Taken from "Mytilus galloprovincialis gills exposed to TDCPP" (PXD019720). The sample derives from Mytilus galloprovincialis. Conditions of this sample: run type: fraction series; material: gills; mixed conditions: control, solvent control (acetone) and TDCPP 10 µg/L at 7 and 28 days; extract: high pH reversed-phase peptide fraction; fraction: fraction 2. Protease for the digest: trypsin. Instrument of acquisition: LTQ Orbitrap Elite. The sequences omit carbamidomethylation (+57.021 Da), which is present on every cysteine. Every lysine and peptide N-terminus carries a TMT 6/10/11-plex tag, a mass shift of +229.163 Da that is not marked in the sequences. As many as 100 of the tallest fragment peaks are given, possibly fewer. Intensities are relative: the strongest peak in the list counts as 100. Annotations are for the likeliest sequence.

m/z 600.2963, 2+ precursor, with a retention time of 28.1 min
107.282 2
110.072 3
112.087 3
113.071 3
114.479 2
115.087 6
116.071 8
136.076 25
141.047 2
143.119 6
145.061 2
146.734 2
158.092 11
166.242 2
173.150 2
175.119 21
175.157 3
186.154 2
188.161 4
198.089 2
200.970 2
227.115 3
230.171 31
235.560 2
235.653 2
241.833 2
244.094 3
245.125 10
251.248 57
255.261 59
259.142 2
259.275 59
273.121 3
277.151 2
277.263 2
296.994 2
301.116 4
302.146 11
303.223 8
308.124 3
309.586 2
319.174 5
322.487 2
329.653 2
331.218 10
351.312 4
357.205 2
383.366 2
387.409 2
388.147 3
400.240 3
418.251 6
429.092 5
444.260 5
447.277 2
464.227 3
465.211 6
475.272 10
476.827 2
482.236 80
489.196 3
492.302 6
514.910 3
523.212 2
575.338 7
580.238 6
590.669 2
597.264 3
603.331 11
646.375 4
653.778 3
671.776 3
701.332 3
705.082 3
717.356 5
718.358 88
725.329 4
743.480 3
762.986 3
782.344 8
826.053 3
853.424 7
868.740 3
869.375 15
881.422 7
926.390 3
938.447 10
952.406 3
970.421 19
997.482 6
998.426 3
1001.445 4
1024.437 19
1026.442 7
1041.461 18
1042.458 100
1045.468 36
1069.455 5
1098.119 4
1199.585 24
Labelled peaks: 112.087 = Imm-R-NH3, 136.076 = Imm-Y, 158.092 = y1-NH3, 175.119 = y1, 230.171 = cleaved tag, 245.125 = y2-NH3, 273.121 = internal SGQ, 301.116 = internal GQD, 302.146 = y3-NH3, 303.223 = a1, 308.124 = internal YGS, 319.174 = y3, 331.218 = b1, 388.147 = internal SGQD, 400.240 = b2-H2O, 418.251 = b2, 447.277 = a3, 464.227 = y4-H2O, 465.211 = y4-NH3, 475.272 = b3, 482.236 = y4, 575.338 = a4, 580.238 = y5-NH3, 597.264 = y5, 603.331 = b4, 701.332 = b5-NH3, 718.358 = b5, 725.329 = y6, 782.344 = y7, 853.424 = a6, 869.375 = y8, 881.422 = b6, 938.447 = b7, 1199.585 = parent
Top hit: TSGQDYGSR (confidence 99%)
Molecular formula: C46[13C]4H79N14[15N]O19
Theoretical neutral mass: 1198.5781 Da
Precursor mass error: -0.1 ppm
Backbone bonds with an ion: 8 of 8
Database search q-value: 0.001
Precursor neutral mass: 1198.578 Da
Stretches of unproven order: none